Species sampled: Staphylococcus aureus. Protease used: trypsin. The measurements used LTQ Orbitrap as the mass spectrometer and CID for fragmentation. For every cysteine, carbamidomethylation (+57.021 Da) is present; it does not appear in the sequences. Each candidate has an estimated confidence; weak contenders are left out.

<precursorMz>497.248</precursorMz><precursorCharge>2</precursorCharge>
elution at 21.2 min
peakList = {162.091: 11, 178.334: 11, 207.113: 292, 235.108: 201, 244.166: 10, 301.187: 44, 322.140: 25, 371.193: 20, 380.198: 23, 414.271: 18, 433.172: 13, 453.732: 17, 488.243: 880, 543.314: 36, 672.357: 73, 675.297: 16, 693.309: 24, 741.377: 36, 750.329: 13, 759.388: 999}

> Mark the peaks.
[(244.166, "y2 +PK"), (301.187, "y3 +G"), (414.271, "y4 +L"), (543.314, "y5 +E"), (672.357, "y6 +E"), (759.388, "y7 +S"), (380.198, "y7++"), (453.732, "y8++ +F"), (235.108, "b2 +SF"), (322.140, "b3 +S"), (693.309, "b6 +EEL"), (750.329, "b7 +G"), (741.377, "y7-H2O"), (371.193, "y7-H2O++"), (433.172, "b4-H2O"), (675.297, "b6-H2O"), (207.113, "a2"), (488.243, "p-H2O++")]

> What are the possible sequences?
SFSEELGPK
ID confidence: firm

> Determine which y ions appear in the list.
y2, y3, y4, y5, y6, y7 and y8.

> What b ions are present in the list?
b2, b3, b6 and b7.